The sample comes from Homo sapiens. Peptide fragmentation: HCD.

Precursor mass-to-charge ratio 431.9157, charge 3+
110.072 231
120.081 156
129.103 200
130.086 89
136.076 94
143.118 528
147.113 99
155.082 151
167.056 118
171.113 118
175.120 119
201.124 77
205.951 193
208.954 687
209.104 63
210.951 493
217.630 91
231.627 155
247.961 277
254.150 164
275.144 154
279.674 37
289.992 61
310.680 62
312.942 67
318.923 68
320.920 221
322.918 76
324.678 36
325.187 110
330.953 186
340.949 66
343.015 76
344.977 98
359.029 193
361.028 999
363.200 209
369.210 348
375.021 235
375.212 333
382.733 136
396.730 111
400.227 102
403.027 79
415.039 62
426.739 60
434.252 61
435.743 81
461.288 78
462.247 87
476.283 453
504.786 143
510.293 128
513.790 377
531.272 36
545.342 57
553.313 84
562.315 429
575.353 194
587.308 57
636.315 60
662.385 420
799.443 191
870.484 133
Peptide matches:
1. GIPGVAHSVISTR (secure, 99%)
Elemental formula: C56H96N18O17; Precursor error: +4.0 ppm; Matched intensity: 40%; Backbone bonds with an ion: 10 of 12; Precursor neutral mass: 1292.725 Da; Stretches of unproven order: G1-I2, S11-T12
Peaks accounted for:
imm. H: 110.072
a2: 143.118
b2: 171.113
y1: 175.120
int(PGV): 254.150
b4: 325.187
y3: 363.200
y11^3: 375.212
y7^2: 400.227
y8-18^2: 426.739
y8^2: 435.743
int(PGVAH): 462.247
y4: 476.283
y10-18^2: 504.786
y10^2: 513.790
y11-18^2: 553.313
y11^2: 562.315
y5: 575.353
y6: 662.385
y7: 799.443
y8: 870.484